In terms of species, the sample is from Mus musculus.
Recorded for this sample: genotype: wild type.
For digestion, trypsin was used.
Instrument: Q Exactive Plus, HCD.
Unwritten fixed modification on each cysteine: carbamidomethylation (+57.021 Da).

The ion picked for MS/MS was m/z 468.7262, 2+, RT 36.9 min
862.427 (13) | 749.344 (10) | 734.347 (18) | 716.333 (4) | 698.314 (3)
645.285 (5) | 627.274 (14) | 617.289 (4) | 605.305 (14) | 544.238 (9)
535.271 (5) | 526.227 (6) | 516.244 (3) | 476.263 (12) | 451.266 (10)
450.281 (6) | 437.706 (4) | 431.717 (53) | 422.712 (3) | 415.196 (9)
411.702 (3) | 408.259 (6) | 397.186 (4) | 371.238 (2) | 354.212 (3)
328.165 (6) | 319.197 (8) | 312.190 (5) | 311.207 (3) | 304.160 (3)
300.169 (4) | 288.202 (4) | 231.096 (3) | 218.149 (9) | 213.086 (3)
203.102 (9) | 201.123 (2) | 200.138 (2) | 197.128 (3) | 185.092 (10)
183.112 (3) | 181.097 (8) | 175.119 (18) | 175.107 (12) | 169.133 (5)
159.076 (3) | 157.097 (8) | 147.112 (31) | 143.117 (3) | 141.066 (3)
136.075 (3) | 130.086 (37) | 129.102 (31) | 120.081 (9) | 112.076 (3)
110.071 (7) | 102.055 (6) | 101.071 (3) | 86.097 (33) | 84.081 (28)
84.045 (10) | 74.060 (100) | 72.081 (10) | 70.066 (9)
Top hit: TTEEGMIR (prob. 99%)
Explained intensity: 37% | From protein: Glutamate receptor 1 (Gria1, P23818) | Residues: 699-706 | Species: Mus musculus | Neutral mass: 935.438 Da | Order not fixed by the main ion series: G5-M6
Peak annotations: 175.12 = y1, 288.20 = y2, 476.26 = y4, 605.31 = y5, 734.35 = y6, 203.10 = b2, 716.33 = y6-18, 185.09 = b2-18, 74.06 = a1, 175.11 = a2, 84.05 = E-18 immonium, 86.10 = L/I immonium, 102.06 = E immonium